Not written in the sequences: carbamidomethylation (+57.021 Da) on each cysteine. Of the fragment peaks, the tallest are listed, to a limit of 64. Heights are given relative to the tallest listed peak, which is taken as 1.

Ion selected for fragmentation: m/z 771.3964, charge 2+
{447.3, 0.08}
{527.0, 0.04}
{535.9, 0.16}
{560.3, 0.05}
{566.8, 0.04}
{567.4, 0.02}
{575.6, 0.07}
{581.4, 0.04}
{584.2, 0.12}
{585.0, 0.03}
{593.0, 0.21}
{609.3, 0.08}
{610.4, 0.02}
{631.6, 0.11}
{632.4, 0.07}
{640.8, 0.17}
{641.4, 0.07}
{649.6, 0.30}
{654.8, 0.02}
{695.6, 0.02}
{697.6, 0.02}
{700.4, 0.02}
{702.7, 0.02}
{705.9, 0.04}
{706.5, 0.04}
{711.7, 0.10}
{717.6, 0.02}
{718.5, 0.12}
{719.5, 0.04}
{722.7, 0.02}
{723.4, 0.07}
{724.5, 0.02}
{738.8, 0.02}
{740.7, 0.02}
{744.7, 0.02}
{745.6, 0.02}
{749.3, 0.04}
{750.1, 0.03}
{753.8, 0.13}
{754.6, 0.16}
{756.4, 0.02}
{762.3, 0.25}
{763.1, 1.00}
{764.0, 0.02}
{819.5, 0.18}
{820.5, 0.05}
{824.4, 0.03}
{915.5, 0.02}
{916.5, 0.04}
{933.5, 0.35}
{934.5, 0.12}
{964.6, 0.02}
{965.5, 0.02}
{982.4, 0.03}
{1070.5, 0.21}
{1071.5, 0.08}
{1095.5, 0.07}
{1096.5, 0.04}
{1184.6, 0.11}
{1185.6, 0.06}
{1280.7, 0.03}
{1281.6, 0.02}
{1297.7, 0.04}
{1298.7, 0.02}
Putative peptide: MIINHNTSAINASR - confident, 99%
Mods: none; Formula: C63H108N22O21S; Calculated mass: 1540.7780 Da; Intensity explained: 55%; Cleavages seen: 9 of 13; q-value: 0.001; Precursor neutral mass: 1540.778 Da
Annotation: 933.5 y9+ | 649.6 y12++ | 762.3 parent-H2O++ | 1070.5 y10+ | 593.0 y11++ | 819.5 y8+ | 535.9 y10++ | 934.5 y9+ M+1 | 718.5 y7+ | 1184.6 y11+ | 631.6 y6+ | 1071.5 y10+ M+1 | 609.3 b5+ | 447.3 y4+ | 723.4 b6+ | 1095.5 b10+ | 1185.6 y11+ M+1 | 820.5 y8+ M+1 | 560.3 y5+ | 1297.7 y12+ | 581.4 a5+ | 916.5 y9-NH3+ | 719.5 y7+ M+1 | 1096.5 b10+ M+1 | 982.4 b9+ | 824.4 b7+ | 724.5 b6+ M+1 | 915.5 y9-H2O+ | 1298.7 y12+ M+1 | 700.4 y7-H2O+ | 964.6 b9-H2O+ | 610.4 b5+ M+1

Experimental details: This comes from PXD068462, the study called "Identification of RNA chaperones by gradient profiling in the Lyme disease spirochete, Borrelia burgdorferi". Sampled organism(s): Borreliella burgdorferi. Experimental condition: run type: fraction series; strain: B31-5A4; material: cell lysate; medium: BSK-II medium; extract: glycerol gradient 10-40% fraction; fraction: fraction 1. The peptides result from digestion with trypsin. MS/MS on LTQ Orbitrap Velos, fragmentation by CID. The fragment scans are low resolution (about ±0.5 m/z).